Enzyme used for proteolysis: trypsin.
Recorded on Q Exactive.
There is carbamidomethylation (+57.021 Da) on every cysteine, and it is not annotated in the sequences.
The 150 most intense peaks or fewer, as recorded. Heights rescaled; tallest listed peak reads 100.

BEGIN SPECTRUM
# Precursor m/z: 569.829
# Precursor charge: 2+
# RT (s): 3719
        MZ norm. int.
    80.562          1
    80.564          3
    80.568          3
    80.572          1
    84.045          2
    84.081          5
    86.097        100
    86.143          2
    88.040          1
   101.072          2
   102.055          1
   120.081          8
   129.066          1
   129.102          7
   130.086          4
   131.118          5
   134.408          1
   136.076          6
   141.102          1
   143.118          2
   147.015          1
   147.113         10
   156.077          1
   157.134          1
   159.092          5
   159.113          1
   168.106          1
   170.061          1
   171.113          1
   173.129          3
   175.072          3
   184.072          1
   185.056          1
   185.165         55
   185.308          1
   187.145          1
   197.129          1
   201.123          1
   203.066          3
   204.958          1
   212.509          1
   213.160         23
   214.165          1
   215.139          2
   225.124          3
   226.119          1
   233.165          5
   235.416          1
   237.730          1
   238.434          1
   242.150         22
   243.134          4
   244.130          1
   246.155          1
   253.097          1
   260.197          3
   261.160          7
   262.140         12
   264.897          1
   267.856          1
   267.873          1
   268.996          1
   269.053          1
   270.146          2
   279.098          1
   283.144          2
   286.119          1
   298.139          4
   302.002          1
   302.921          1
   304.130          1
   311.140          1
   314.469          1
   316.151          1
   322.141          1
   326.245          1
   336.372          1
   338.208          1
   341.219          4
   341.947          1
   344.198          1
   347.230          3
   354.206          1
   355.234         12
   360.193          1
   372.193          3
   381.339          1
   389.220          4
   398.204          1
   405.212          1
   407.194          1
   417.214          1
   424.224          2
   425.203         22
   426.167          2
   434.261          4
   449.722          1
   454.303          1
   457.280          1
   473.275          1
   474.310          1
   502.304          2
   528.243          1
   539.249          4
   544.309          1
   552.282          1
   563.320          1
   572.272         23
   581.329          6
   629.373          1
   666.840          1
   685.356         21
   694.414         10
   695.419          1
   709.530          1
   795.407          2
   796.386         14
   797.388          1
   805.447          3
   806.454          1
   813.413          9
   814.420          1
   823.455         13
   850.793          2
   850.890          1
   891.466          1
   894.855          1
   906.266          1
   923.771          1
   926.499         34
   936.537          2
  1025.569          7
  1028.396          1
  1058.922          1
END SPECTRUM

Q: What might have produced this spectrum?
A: IVLQLFYDK - 99%

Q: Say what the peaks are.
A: 147.113 is y1+, 262.140 is y2+, 425.203 is y3+, 572.272 is y4+, 685.356 is y5+, 813.413 is y6+, 926.499 is y7+, 1025.569 is y8+, 213.160 is b2+, 326.245 is b3+, 454.303 is b4+, 129.102 is y1-H2O+, 130.086 is y1-NH3+, 244.130 is y2-H2O+, 407.194 is y3-H2O+, 795.407 is y6-H2O+, 796.386 is y6-NH3+, 398.204 is y6-H2O++, 185.165 is a2+, 233.165 is int. LF-CO, 242.150 is int. LQ, 261.160 is int. LF, 279.098 is int. YD, 283.144 is int. FY-CO, 311.140 is int. FY, 341.219 is int. VLQ, 355.234 is int. LQL, 389.220 is int. QLF, 424.224 is int. LFY, 426.167 is int. FYD, 502.304 is int. LQLF, 539.249 is int. LFYD, 552.282 is int. QLFY, 84.045 is imm(Q-NH3), 84.081 is imm(K-NH3), 86.097 is imm(L/I), 88.040 is imm(D), 101.072 is imm(Q), 120.081 is imm(F), 136.076 is imm(Y), 214.165 is b2+ M+1, 797.388 is y6-NH3+ M+1, 814.420 is y6+ M+1
Likely also present: DSIELFSSLK (2+), giving 203.066 is b2+, 260.197 is y2+, 316.151 is b3+, 347.230 is y3+, 434.261 is y4+, 581.329 is y5+, 694.414 is y6+, 823.455 is y7+, 936.537 is y8+